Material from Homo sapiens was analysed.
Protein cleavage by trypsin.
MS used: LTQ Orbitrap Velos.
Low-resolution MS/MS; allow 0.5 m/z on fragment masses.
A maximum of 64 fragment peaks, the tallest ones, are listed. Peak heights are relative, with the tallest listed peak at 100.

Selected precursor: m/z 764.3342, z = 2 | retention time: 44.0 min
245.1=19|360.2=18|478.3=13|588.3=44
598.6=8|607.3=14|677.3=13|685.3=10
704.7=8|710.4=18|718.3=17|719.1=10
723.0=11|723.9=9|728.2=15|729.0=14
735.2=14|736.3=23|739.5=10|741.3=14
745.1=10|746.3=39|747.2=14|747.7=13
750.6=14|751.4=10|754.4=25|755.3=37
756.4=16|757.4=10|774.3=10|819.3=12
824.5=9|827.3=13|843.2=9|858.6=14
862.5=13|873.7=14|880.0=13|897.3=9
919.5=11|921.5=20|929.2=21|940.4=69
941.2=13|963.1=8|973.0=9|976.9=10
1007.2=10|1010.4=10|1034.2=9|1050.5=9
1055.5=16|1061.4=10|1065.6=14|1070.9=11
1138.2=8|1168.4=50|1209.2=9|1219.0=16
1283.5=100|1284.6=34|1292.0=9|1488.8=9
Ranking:
#1 DKFSEFWDLDPE [99%]
Elemental formula: C71H94N14O24
Calculated monoisotopic mass: 1526.6565 Da
Precursor mass error: -1.8 ppm
Cleavages seen: 7 of 11
Organism: Homo sapiens
Neutral mass: 1526.654 Da
Peptide ends: one end was not made by the enzyme
Stretches of unproven order: D1-S4, P11-E12
Peak identities: 245.1 y2+, 360.2 y3+, 588.3 y5+, 774.3 y6+, 921.5 y7+, 1050.5 y8+, 478.3 b4+, 607.3 b5+, 754.4 b6+, 940.4 b7+, 1055.5 b8+, 1168.4 b9+, 1283.5 b10+, 736.3 b6-H2O+, 755.3 p-H2O++